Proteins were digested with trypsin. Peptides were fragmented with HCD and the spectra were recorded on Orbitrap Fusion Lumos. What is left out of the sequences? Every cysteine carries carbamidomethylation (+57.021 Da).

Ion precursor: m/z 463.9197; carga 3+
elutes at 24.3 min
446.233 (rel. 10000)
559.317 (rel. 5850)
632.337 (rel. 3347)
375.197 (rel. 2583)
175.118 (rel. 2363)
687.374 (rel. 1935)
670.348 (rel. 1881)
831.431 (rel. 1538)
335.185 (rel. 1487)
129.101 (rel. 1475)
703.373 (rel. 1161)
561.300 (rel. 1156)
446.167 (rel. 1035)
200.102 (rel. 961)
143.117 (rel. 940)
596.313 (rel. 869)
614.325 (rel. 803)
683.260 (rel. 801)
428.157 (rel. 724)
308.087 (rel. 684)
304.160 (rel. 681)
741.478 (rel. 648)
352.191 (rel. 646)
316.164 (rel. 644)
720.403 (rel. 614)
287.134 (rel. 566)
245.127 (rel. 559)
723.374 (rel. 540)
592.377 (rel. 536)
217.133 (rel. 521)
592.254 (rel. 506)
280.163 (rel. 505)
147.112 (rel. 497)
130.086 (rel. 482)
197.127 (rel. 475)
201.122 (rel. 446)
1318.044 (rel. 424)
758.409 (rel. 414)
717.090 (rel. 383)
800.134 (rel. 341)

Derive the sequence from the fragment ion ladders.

With a charge of 3+, the precursor at m/z 463.9197 amounts to 1388.737 Da as a neutral molecule.

Series: y; read from: C-terminus; start: water plus a proton (19.018):
y1 175.118: +156.100 = R
y2 304.160: +129.042 = E
y3 375.197: +71.037 = A
y4 446.233: +71.036 = A
y5 559.317: +113.084 = L/I
y6 687.374: +128.057 = Q
y7 758.409: +71.035 = A
From the last y ion to the intact peptide (MH+): 631.34 = a gap, not read here

b ions, from the N-terminus, starting at a proton (1.007):
b? 561.300: +560.293 = a gap, not read here
b? 632.337: +71.037 = A
b? 703.373: +71.036 = A
b? 831.431: +128.058 = Q

So far the sequence reads {560.293}AAQLAAER, with masses in place of the unread parts. Mass does not tell L from I, so L stands for either.

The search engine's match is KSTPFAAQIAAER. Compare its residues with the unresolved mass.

The gap of 560.293 is KSTPF, calculated 560.296.
The peptide's calculated mass is 1388.741 Da.

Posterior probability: 99%
Annotated peaks:
mz,ion
175.118,y1
200.102,internal AQ
217.133,internal PF-CO
245.127,internal PF
280.163,y5²⁺
287.134,y2-NH3
304.160,y2
316.164,internal PFA
335.185,y6-H2O²⁺
352.191,b7²⁺
375.197,y3
446.233,y4
559.317,y5
561.300,b5
614.325,b6-H2O
632.337,b6
670.348,y6-NH3
687.374,y6
703.373,b7
758.409,y7
831.431,b8